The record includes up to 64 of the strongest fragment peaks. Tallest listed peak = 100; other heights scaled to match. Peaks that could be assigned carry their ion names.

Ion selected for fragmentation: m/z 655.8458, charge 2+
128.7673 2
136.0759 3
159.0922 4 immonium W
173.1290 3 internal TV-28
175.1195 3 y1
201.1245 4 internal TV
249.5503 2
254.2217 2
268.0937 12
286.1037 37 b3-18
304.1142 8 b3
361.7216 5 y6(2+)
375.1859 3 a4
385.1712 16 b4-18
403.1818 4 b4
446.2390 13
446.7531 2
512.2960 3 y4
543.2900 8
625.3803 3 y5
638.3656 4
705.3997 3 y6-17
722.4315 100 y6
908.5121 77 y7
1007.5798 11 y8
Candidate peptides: {"DSTVWPLHSLR": 0.99}
PTMs: none
Elemental formula: C59H91N17O17
Calculated monoisotopic mass: 1309.6779 Da
Explained intensity: 85%
Cleavages seen: 6 of 10
Residues whose order the peaks leave open: D1-T3, H8-L10

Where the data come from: Species listed for the study: Spodoptera frugiperda and Trichoplusia ni. Experimental condition: strain: High Five; material: cells; extract: tryptic peptides, high pH reversed-phase prefractionated; method: MaxQuant Andromeda peak list, HCD FTMS. The proteins underwent trypsin digestion. Fragment m/z values are singly charged equivalents where a charge could be assigned, and as recorded otherwise.